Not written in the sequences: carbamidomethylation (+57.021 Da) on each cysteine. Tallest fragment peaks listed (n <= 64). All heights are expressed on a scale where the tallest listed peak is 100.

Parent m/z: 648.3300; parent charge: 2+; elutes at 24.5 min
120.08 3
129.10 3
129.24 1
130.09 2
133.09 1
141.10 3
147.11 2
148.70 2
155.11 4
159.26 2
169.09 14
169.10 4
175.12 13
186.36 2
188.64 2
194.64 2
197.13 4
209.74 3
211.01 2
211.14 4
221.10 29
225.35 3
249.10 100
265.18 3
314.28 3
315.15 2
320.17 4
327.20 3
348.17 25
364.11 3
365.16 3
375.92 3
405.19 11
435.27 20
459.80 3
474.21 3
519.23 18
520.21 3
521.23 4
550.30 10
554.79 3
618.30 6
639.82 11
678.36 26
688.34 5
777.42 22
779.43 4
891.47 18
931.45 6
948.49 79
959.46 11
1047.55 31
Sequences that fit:
#1 [Gln->pyro-Glu]-QHVGNVQDFLR (99%)
Mods: cyclisation to pyroglutamate on the N-terminus
Mass error: +2.8 ppm
Matched intensity: 79%
Protein's organism: Homo sapiens
Neutral mass: 1294.645 Da
Stretches of unproven order: Q1-H2, F9-L10
What each peak is: 249.10 [b2] | 948.49 [y8] | 1047.55 [y9] | 221.10 [a2] | 678.36 [y5] | 348.17 [b3] | 777.42 [y6] | 435.27 [y3] | 891.47 [y7] | 519.23 [b5] | 175.12 [y1] | 405.19 [b4] | 639.82 [p-NH3++] | 550.30 [y4] | 618.30 [b6] | 931.45 [y8-NH3] | 320.17 [a3] | 120.08 [Imm-F]

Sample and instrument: In terms of species, the sample is from Homo sapiens. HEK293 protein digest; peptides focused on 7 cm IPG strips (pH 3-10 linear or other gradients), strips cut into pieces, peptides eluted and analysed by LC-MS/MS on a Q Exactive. Tandem mass spectra were obtained by HCD.